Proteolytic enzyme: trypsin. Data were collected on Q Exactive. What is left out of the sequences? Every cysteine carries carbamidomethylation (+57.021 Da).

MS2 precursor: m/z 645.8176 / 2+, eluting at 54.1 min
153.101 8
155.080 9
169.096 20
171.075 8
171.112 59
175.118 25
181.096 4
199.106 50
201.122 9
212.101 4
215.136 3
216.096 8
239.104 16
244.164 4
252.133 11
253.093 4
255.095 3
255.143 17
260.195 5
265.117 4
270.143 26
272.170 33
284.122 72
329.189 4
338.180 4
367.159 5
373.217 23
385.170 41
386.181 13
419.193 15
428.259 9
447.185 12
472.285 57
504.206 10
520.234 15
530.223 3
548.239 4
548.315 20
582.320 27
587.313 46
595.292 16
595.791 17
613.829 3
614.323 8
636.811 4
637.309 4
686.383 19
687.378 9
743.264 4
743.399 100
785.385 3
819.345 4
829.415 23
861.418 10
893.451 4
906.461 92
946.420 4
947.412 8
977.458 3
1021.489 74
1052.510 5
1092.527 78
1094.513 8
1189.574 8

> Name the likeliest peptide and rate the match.
- TPADYGVDVTPR, probability 99%

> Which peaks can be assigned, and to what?
internal-PA at 169.096, a2 at 171.112, y1 at 175.118, b2-H2O at 181.096, b2 at 199.106, internal-VT at 201.122, b3-H2O at 252.133, y2-NH3 at 255.143, b3 at 270.143, y2 at 272.170, internal-PAD at 284.122, b4-H2O at 367.159, y3 at 373.217, b4 at 385.170, internal-PADY at 447.185, y4 at 472.285, internal-PADYG at 504.206, b5-H2O at 530.223, y5 at 587.313, y11²⁺ at 595.292, y11²⁺ iso1 at 595.791, prec-H2O²⁺ at 636.811, prec-NH3²⁺ at 637.309, y6 at 686.383, y7 at 743.399, b8 at 819.345, y8 at 906.461, y9 at 1021.489, y10 at 1092.527, y11 at 1189.574

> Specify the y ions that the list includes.
y1, y2, y3, y4, y5, y6, y7, y8, y9, y10 and y11.